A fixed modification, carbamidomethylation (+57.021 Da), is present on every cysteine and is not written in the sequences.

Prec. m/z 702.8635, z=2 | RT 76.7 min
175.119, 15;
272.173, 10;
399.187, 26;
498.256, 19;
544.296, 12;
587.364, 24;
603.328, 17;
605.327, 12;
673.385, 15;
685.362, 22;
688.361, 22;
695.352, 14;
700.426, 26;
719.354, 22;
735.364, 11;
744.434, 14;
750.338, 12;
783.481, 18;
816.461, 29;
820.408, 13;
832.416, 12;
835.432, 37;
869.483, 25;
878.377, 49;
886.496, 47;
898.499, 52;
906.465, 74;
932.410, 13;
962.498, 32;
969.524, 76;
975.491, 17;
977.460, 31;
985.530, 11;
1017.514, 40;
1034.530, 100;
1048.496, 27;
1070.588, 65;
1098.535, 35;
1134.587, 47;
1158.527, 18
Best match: GAAATADM[Oxidation]LAVIER (90%)
Elemental formula: C58H101N17O21S
Calculated monoisotopic mass: 1403.7079 Da
Source protein: ABC transporter transmembrane region domain-containing protein (BN1205_092500, A0A0F7UZ95)
Precursor neutral mass: 1403.712 Da
Order not fixed by the main ion series: G1-A4, T5-A6, D7-M8, L9-E13
Fragment matches: y1 (175.119), y6 (700.426), y8 (962.498), y10 (1134.587), y8-CH4SO (898.499), y10-CH4SO (1070.588)

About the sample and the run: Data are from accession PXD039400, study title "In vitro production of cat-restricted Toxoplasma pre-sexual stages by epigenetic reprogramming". Species in the dataset: Homo sapiens and Toxoplasma gondii RH. Conditions of this sample: strain: RH AP2XII-1 mAID / AP2XI-2 mAID; material: infected human foreskin fibroblast cells; genotype: AP2XII-1 and AP2XI-2 conditional double knockdown (auxin-inducible degron); treatment: indole-3-acetic acid (AP2 depletion); time: 48 h; medium: DMEM with 10% fetal bovine serum. Cleavage enzyme: trypsin. Acquisition was done on Q Exactive HF.